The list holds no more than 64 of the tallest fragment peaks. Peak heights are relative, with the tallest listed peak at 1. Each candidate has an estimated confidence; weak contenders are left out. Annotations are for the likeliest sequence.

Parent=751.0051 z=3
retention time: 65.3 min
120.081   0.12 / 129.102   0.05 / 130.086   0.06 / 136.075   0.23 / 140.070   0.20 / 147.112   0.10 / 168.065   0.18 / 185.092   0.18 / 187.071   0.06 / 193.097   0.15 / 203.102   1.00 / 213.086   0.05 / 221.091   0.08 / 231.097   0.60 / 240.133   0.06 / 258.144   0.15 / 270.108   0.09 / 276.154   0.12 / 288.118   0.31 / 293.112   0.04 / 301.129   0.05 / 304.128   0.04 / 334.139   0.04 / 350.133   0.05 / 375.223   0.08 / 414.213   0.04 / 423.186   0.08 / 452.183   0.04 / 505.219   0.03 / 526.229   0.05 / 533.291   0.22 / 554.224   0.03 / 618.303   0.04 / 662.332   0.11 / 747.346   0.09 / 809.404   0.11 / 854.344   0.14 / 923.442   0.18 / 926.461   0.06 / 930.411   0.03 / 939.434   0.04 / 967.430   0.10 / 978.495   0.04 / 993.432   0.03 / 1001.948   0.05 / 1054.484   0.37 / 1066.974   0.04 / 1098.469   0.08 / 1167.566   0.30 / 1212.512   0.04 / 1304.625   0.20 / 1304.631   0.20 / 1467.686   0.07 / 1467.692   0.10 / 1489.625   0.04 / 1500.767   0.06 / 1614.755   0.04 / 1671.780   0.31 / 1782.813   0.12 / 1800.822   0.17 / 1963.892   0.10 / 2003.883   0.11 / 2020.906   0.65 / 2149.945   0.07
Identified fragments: 147.112 [y1 +K] | 276.154 [y2 +E] | 375.223 [y3 +V] | 533.291 [y5 +GT] | 662.332 [y6 +E] | 809.404 [y7 +F] | 923.442 [y8 +N] | 1054.484 [y9 +M] | 1167.566 [y10 +L] | 1304.631 [y11 +H] | 1467.692 [y12 +Y] | 1614.755 [y13 +F] | 1671.780 [y14 +G] | 1800.822 [y15 +E] | 1963.892 [y16 +Y] | 2020.906 [y17 +G] | 2149.945 [y18 +E] | 231.097 [b2 +TE] | 288.118 [b3 +G] | 129.102 [y1-H2O] | 130.086 [y1-NH3] | 258.144 [y2-H2O] | 1782.813 [y15-H2O] | 2003.883 [y17-NH3] | 1001.948 [y17-H2O^2] | 1066.974 [y18-NH3^2] | 213.086 [b2-H2O] | 270.108 [b3-H2O] | 203.102 [a2] | 187.071 [int. EG] | 193.097 [int. GY-CO] | 221.091 [int. GY] | 293.112 [int. YE] | 301.129 [int. YH] | 334.139 [int. EGF] | 350.133 [int. EGY] | 414.213 [int. YHL] | 505.219 [int. GFYH] | 120.081 [imm. F] | 136.075 [imm. Y]
Potential peptides:
  TEGYEGFYHLMNFEGTVEK	very high
PTMs: none
Theoretical neutral mass: 2249.9939 Da
Precursor mass error: -0.2 ppm
Bond coverage: 17 of 18
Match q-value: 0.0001
Species: Staphylococcus aureus
Observed mass: 2249.993 Da
Residues the ladder does not order: G15-T16

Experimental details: In terms of species, the sample is from Staphylococcus aureus. Recorded for this sample: extract: insoluble protein fraction, trypsin digest. The protein sample was treated with trypsin for digestion. The mass spectrometer was Q Exactive.